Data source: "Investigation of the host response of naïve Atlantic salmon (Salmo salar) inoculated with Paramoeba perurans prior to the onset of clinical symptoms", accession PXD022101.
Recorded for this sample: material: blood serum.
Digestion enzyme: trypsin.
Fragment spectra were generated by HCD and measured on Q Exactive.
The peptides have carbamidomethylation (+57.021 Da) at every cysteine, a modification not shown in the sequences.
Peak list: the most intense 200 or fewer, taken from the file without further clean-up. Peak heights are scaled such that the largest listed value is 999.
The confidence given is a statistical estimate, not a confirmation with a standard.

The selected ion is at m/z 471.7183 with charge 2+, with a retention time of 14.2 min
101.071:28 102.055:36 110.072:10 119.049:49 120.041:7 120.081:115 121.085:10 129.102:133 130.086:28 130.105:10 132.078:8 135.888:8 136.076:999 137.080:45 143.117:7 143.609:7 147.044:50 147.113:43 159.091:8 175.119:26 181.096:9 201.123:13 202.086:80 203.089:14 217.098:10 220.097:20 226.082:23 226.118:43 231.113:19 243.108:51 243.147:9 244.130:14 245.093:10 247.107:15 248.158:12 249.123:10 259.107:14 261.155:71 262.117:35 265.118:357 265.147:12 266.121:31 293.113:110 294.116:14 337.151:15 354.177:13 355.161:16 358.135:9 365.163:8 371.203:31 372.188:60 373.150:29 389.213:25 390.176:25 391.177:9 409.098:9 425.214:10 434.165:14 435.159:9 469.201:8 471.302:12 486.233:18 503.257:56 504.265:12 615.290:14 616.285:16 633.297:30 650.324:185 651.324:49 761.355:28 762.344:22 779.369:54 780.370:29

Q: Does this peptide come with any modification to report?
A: None.

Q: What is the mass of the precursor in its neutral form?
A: 941.422 Da, from (m/z − 1.00728) × 2.

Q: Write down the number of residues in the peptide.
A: Residues: 7.

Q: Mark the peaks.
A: 147.11 [y_1]; 261.16 [y_2]; 389.21 [y_3]; 503.26 [y_4]; 650.32 [y_5]; 779.37 [y_6]; 293.11 [b_2]; 129.10 [y_1-H2O]; 130.09 [y_1-NH3]; 243.15 [y_2-H2O]; 244.13 [y_2-NH3]; 371.20 [y_3-H2O]; 372.19 [y_3-NH3]; 486.23 [y_4-NH3]; 633.30 [y_5-NH3]; 761.36 [y_6-H2O]; 762.34 [y_6-NH3]; 265.12 [a_2]; 243.11 [int. NQ]; 262.12 [int. FN]; 390.18 [int. FNQ]; 101.07 [Imm-Q]; 102.06 [Imm-E]; 120.08 [Imm-F]; 136.08 [Imm-Y]; 121.09 [Imm-F+i]; 130.11 [y_1-H2O+i]; 137.08 [Imm-Y+i]; 266.12 [a_2+i]; 294.12 [b_2+i]; 391.18 [int. FNQ+i]; 504.27 [y_4+i]; 651.32 [y_5+i]; 780.37 [y_6+i]

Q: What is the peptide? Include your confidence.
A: YEFNQNK (very high)

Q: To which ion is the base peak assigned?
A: The signal at m/z 136.076 corresponds to Imm-Y, namely the immonium ion of tyrosine.

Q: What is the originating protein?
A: Apolipoprotein B-100 (apoba, A0A1S3SQ44), residues 1248 to 1254.